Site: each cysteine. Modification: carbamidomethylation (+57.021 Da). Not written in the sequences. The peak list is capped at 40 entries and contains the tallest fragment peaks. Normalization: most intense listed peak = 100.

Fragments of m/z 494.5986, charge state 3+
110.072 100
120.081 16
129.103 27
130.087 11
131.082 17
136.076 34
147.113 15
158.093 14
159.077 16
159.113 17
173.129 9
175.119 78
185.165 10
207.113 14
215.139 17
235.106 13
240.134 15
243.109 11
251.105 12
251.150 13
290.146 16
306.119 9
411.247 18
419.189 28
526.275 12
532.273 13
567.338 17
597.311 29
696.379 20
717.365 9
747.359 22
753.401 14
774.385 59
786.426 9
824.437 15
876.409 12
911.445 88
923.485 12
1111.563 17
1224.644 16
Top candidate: ASVLSIHGQQSQAR - 0.99
Modifications: none
Chemical formula: C61H104N22O21
Error: -0.5 ppm
Intensity explained: 49%
Backbone bonds with an ion: 7 of 13
Assignments:
110.072 100 imm. H
120.081 16 ?
129.103 27 ?
130.087 11 ?
131.082 17 a2
136.076 34 ?
147.113 15 ?
158.093 14 y1-17
159.077 16 b2
159.113 17 ?
173.129 9 ?
175.119 78 y1
185.165 10 ?
207.113 14 ?
215.139 17 ?
235.106 13 ?
240.134 15 b3-18
243.109 11 ?
251.105 12 ?
251.150 13 internal IH
290.146 16 ?
306.119 9 ?
411.247 18 ?
419.189 28 ?
526.275 12 ?
532.273 13 ?
567.338 17 ?
597.311 29 ?
696.379 20 ?
717.365 9 y6
747.359 22 ?
753.401 14 ?
774.385 59 y7
786.426 9 ?
824.437 15 ?
876.409 12 ?
911.445 88 y8
923.485 12 ?
1111.563 17 y10
1224.644 16 y11

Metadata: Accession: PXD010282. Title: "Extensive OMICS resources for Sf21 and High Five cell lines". Species listed for the study: Spodoptera frugiperda and Trichoplusia ni. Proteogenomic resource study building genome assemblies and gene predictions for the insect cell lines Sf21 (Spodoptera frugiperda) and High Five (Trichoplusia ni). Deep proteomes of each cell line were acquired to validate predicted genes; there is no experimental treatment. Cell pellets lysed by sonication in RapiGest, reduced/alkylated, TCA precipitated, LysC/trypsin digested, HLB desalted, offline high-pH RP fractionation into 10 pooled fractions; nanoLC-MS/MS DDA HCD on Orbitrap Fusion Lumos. Recorded for this sample: strain: Sf21; material: cells; extract: tryptic peptides, high pH reversed-phase prefractionated; method: MaxQuant Andromeda peak list, HCD FTMS. The proteins had been digested by trypsin. Fragment m/z values are singly charged equivalents where a charge could be assigned, and as recorded otherwise.